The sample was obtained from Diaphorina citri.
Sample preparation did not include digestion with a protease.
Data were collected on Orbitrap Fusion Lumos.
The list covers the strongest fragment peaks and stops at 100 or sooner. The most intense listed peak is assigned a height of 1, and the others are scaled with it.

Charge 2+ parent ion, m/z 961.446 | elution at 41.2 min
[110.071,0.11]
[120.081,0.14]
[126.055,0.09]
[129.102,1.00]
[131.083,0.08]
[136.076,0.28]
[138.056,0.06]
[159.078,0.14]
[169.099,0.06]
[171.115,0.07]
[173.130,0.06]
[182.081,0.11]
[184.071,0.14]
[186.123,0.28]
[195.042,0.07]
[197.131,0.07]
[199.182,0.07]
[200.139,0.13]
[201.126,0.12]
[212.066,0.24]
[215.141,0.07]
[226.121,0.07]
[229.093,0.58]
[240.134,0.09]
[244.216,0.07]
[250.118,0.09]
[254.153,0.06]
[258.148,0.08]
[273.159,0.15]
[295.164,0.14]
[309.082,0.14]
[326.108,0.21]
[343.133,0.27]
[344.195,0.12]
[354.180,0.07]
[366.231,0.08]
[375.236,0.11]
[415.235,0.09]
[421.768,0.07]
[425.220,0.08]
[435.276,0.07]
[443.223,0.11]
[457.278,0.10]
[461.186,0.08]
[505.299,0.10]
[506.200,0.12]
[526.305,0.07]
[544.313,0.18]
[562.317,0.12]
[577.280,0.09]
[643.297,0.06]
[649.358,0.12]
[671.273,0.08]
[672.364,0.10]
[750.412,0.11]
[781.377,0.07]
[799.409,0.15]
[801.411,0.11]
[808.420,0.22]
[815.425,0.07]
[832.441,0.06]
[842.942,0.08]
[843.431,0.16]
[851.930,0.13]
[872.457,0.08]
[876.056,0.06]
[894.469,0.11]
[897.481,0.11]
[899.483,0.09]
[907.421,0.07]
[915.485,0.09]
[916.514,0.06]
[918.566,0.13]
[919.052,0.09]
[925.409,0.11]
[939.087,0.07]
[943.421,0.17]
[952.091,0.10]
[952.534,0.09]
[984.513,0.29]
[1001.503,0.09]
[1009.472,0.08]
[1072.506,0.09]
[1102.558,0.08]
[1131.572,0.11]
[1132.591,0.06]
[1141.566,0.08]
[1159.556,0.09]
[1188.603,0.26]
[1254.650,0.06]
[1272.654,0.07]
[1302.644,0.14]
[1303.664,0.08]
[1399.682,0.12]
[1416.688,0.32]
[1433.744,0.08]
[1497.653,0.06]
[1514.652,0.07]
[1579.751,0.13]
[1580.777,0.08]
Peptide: NNNYNNGFSFRGEILY (99%)
Molecular formula: C86H120N24O27 | Calculated monoisotopic mass: 1920.8755 Da | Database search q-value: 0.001 | Protein match: Allergen Cr-PI (LOC103514781, A0A1S4EI64) | Position in protein: 362-377 | Taxon: Diaphorina citri | Observed mass: 1920.877 Da | Order not fixed by the main ion series: R11-I14
What each peak is: 120.081 [Imm-F]; 136.076 [Imm-Y]; 182.081 [y1]; 212.066 [b2-NH3]; 229.093 [b2]; 295.164 [y2]; 326.108 [b3-NH3]; 343.133 [b3]; 506.200 [b4]; 750.412 [y6]; 781.377 [y13-H2O²⁺]; 897.481 [y7]; 984.513 [y8]; 1131.572 [y9]; 1188.603 [y10]; 1302.644 [y11]; 1416.688 [y12]; 1579.751 [y13]